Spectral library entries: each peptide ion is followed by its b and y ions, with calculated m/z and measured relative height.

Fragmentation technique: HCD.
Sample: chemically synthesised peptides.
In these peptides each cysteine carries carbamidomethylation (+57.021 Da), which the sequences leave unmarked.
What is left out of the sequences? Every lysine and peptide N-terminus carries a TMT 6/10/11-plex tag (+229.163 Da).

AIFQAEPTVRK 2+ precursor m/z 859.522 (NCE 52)
301.207 [100%] <b1>
376.276 [19%] <y1>
414.291 [33%] <b2>
532.377 [1%] <y2>
561.360 [13%] <b3>
631.445 [1%] <y3>
689.418 [8%] <b4>
760.456 [3%] <b5>
829.546 [3%] <y5>

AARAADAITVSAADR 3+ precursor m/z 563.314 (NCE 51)
175.119 [94%] <y1>
264.676 [19%] <b3++>
290.146 [5%] <y2>
300.195 [3%] <b4++>
301.207 [18%] <b1>
335.714 [4%] <b5++>
361.183 [5%] <y3>
372.244 [16%] <b2>
393.227 [100%] <b6++>
428.746 [23%] <b7++>
432.220 [7%] <y4>
485.288 [11%] <b8++>
519.252 [20%] <y5>
528.346 [2%] <b3>
535.811 [10%] <b9++>
585.346 [2%] <b10++>
618.321 [9%] <y6>
670.420 [2%] <b5>
719.368 [11%] <y7>
785.447 [16%] <b6>
832.452 [2%] <y8>
856.484 [5%] <b7>
903.489 [5%] <y9>
969.568 [2%] <b8>
1018.516 [1%] <y10>
1089.553 [1%] <y11>

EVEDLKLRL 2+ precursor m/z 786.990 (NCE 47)
288.203 [21%] <y2>
359.213 [100%] <b1>
379.776 [8%] <y4++>
401.287 [8%] <y3>
436.318 [5%] <y5++>
458.281 [28%] <b2>
586.850 [7%] <b6++>
587.324 [22%] <b3>
702.351 [93%] <b4>
758.545 [46%] <y4>
815.435 [17%] <b5>
871.629 [43%] <y5>
986.656 [10%] <y6>
1115.699 [7%] <y7>
1214.767 [6%] <y8>

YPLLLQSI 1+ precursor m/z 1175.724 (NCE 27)
347.193 [3%] <y3>
393.234 [90%] <b1>
460.277 [3%] <y4>
490.286 [8%] <b2>
573.361 [3%] <y5>
603.370 [47%] <b3>
716.454 [100%] <b4>
783.497 [76%] <y7>
829.539 [100%] <b5>
957.597 [80%] <b6>
1044.629 [40%] <b7>

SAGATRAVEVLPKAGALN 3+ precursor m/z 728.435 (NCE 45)
133.061 [5%] <y1>
246.145 [5%] <y2>
317.202 [30%] <b1>
387.227 [29%] <b6++>
388.239 [21%] <b2>
422.746 [6%] <b7++>
445.261 [30%] <b3>
472.280 [10%] <b8++>
516.298 [68%] <b4>
536.801 [100%] <b9++>
586.335 [42%] <b10++>
617.346 [24%] <b5>
642.877 [36%] <b11++>
691.404 [5%] <b12++>
773.447 [8%] <b6>
802.498 [6%] <y6>
844.484 [4%] <b7>
898.533 [8%] <y16++>
899.551 [28%] <y7>
1072.595 [22%] <b9>
1171.663 [10%] <b10>
1240.746 [4%] <y10>
1284.747 [12%] <b11>

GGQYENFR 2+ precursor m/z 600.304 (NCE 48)
175.119 [67%] <y1>
287.192 [12%] <b1>
322.187 [14%] <y2>
344.213 [31%] <b2>
436.230 [21%] <y3>
472.272 [100%] <b3>
565.273 [6%] <y4>
635.335 [30%] <b4>
728.336 [4%] <y5>
764.378 [16%] <b5>
856.395 [1%] <y6>
878.421 [8%] <b6>
913.416 [2%] <y7>

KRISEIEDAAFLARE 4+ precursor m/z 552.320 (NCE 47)
148.060 [9%] <y1>
248.515 [6%] <b2+++>
294.218 [7%] <b1++>
304.162 [14%] <y2>
315.220 [7%] <b4+++>
358.234 [50%] <b5+++>
372.268 [13%] <b2++>
375.199 [75%] <y3>
395.929 [12%] <b6+++>
428.810 [3%] <b3++>
438.943 [18%] <b7+++>
472.326 [9%] <b4++>
477.285 [38%] <b8+++>
488.283 [90%] <y4>
500.964 [2%] <b9+++>
536.848 [72%] <b5++>
587.428 [6%] <b1>
593.390 [12%] <b6++>
635.351 [59%] <y5>
657.911 [24%] <b7++>
706.388 [27%] <y6>
715.424 [100%] <b8++>
750.943 [5%] <b9++>
777.425 [10%] <y7>
892.452 [5%] <y8>
1185.772 [2%] <b6>

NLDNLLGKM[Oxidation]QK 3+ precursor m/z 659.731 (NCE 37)
344.213 [50%] <b1>
376.276 [38%] <y1>
457.297 [25%] <b2>
504.334 [25%] <y2>
572.324 [100%] <b3>
663.911 [38%] <b8++>
686.367 [50%] <b4>
703.434 [25%] <y8++>
799.451 [50%] <b5>
912.535 [50%] <b6>

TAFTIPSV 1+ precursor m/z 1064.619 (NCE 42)
205.118 [4%] <y2>
302.171 [5%] <y3>
331.218 [65%] <b1>
402.255 [100%] <b2>
549.323 [86%] <b3>
650.371 [28%] <b4>

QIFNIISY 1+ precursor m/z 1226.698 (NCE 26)
358.229 [14%] <b1>
471.313 [24%] <b2>
618.381 [23%] <b3>
732.424 [45%] <b4>
845.508 [100%] <b5>
958.592 [100%] <b6>
1045.624 [41%] <b7>

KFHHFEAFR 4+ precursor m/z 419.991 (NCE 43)
175.119 [100%] <y1>
294.218 [76%] <b1++>
322.187 [14%] <y2>
336.876 [2%] <b4+++>
367.752 [63%] <b2++>
393.224 [71%] <y3>
403.701 [8%] <y6++>
428.913 [2%] <b6+++>
436.281 [91%] <b3++>
504.811 [10%] <b4++>
522.267 [58%] <y4>
587.428 [28%] <b1>
669.336 [53%] <y5>
734.497 [9%] <b2>
806.394 [6%] <y6>
871.555 [4%] <b3>

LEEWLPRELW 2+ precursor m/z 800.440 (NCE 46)
205.097 [9%] <y1>
318.181 [3%] <y2>
343.254 [22%] <b1>
447.224 [5%] <y3>
472.297 [40%] <b2>
577.332 [5%] <b7++>
601.339 [100%] <b3>
603.325 [4%] <y4>
700.378 [26%] <y5>
787.419 [49%] <b4>
813.462 [14%] <y6>
900.503 [22%] <b5>
997.556 [4%] <b6>
999.541 [16%] <y7>
1128.584 [8%] <y8>